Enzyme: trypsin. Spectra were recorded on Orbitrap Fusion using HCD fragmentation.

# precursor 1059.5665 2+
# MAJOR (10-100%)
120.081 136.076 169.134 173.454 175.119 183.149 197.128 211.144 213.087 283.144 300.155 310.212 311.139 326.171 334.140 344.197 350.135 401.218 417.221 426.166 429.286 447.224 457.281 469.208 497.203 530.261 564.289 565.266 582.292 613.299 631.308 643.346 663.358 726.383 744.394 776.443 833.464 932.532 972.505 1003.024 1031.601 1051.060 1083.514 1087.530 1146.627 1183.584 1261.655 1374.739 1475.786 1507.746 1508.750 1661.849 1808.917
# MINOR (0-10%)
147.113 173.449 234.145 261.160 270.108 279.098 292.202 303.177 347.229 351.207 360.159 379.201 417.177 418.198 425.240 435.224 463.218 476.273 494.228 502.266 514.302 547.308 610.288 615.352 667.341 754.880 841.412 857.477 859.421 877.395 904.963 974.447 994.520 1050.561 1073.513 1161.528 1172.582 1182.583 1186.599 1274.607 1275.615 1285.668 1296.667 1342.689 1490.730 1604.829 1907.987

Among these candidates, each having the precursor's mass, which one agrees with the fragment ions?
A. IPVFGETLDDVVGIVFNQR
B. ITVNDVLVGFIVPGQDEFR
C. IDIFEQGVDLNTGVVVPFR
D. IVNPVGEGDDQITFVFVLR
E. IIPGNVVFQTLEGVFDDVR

Choice A (IPVFGETLDDVVGIVFNQR). Matching the b and y ions to the spectrum gives 31 for A, 2 for B, 2 for C, 2 for D and 2 for E.

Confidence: 0.99
Peaks accounted for:
* 120.081 = imm. F
* 169.134 = int(PV-CO)
* 175.119 = y1
* 183.149 = a2
* 197.128 = int(PV)
* 211.144 = b2
* 292.202 = b3-H2O
* 303.177 = y2
* 310.212 = b3
* 334.140 = int(FGE)
* 344.197 = int(PVF)
* 401.218 = int(PVFG)
* 417.221 = y3
* 429.286 = a4
* 457.281 = b4
* 514.302 = b5
* 530.261 = int(PVFGE)
* 564.289 = y4
* 615.352 = a6
* 631.308 = int(PVFGET)
* 643.346 = b6
* 663.358 = y5
* 726.383 = b7-H2O
* 744.394 = b7
* 776.443 = y6
* 833.464 = y7
* 857.477 = b8
* 904.963 = y16++
* 932.532 = y8
* 972.505 = b9
* 1003.024 = y18++
* 1031.601 = y9
* 1050.561 = precursor-H2O++
* 1051.060 = precursor-NH3++
* 1087.530 = b10
* 1146.627 = y10
* 1186.599 = b11
* 1261.655 = y11
* 1285.668 = b12
* 1342.689 = b13
* 1374.739 = y12
* 1475.786 = y13
* 1604.829 = y14
* 1661.849 = y15
* 1808.917 = y16
* 1907.987 = y17